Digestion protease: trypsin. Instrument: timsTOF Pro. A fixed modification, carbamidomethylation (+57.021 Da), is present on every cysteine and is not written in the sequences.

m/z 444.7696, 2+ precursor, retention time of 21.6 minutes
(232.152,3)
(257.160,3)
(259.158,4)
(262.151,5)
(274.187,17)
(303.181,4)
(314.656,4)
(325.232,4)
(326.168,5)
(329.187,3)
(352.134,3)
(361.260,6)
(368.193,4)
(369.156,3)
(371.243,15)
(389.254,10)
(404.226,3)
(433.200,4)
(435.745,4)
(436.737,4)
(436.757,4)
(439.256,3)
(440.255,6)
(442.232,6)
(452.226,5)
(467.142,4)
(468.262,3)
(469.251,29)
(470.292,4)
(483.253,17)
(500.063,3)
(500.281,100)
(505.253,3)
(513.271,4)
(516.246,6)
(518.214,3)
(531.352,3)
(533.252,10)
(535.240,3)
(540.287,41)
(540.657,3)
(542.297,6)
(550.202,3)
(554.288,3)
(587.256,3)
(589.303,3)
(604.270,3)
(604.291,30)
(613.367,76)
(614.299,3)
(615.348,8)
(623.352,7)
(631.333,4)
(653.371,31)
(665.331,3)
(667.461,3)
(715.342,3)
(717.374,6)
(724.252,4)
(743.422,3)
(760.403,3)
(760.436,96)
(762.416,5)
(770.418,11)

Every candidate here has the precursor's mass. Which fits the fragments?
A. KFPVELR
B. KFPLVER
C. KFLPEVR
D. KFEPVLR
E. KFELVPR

Choice C, KFLPEVR.

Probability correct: 95%
Matched peaks:
  274.187 y2
  500.281 y4
  613.367 y5
  760.436 y6
  389.254 b3
  615.348 b5
  257.160 y2-NH3
  483.253 y4-NH3
  371.243 b3-H2O
  361.260 a3
  326.168 PEV internal
  439.256 LPEV internal